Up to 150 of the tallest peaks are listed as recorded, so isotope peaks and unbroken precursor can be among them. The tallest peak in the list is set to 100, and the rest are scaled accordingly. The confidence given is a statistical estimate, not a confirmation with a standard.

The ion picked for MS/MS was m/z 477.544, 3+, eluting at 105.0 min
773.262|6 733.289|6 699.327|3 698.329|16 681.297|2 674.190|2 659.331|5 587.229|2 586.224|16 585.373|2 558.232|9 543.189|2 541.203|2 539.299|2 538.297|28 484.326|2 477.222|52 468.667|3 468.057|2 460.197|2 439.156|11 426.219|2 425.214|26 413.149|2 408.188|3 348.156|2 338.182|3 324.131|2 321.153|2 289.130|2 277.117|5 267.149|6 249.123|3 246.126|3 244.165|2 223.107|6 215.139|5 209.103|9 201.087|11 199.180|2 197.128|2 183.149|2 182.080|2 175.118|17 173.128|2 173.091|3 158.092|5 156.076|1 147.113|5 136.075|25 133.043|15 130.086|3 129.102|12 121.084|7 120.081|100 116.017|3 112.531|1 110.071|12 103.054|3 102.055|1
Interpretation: AHDDFFC(cam)LSYR - 0.99
Chemical formula: C64H87N17O19S
Intensity explained: 66%
Cleavages seen: 9 of 10
Source protein: Berghepain-1 (BP1, A0A509APV9)
Protein's organism: Plasmodium berghei
Measured neutral mass: 1429.610 Da
Order not shown by the fragments: A1-H2
Annotation: imm. H 110.071 | imm. F 120.081 | imm. F isotope 121.084 | imm. C(cam) 133.043 | imm. Y 136.075 | y1-NH3 158.092 | y1 175.118 | b2 209.103 | y2-NH3 321.153 | b3 324.131 | y2 338.182 | y3-NH3 408.188 | y3 425.214 | y3 isotope 426.219 | b4 439.156 | y4 538.297 | y4 isotope 539.299 | a5 558.232 | b5 586.224 | b5 isotope 587.229 | y5-NH3 681.297 | y5 698.329 | y5 isotope 699.327 | b6 733.289

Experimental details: Peptides were produced with trypsin as the protease. Instrument for these spectra: Q Exactive Plus.